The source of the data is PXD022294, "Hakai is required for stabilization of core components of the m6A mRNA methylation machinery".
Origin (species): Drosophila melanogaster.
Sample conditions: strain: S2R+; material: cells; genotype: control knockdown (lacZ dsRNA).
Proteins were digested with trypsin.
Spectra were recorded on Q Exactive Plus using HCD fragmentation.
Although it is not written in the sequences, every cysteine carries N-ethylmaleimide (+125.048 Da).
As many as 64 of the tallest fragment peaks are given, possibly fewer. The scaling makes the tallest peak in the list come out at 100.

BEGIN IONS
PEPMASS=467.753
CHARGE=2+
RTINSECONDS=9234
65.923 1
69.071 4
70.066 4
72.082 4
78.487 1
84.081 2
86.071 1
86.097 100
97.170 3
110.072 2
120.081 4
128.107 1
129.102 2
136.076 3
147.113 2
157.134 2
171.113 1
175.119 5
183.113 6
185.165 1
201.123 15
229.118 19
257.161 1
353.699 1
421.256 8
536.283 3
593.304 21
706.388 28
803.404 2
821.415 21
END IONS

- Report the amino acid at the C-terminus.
  That is arginine (R).

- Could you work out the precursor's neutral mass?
  In daltons, 933.491, from (m/z − 1.00728) × 2.

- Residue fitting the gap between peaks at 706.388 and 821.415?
  Observed 115.027, residue mass 115.027, matched to aspartate (D).

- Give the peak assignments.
  175.119 [y1]; 421.256 [y3]; 536.283 [y4]; 593.304 [y5]; 706.388 [y6]; 353.699 [y6^2+]; 821.415 [y7]; 229.118 [b2]; 257.161 [y2-17]; 803.404 [y7-18]; 201.123 [a2]; 171.113 [int LG]; 72.082 [imm. V]; 86.097 [imm. L/I]; 120.081 [imm. F]

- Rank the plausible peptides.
  - IDLGDFVR (0.99)

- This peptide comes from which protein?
  Dynein heavy chain, cytoplasmic (Dhc64C, P37276), residues 2497 to 2504.

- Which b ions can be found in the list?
  b2.

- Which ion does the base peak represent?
  Peak m/z 86.097 -> imm. L/I: the immonium ion of leucine or isoleucine.

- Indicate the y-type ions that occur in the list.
  y1, y3, y4, y5, y6 and y7.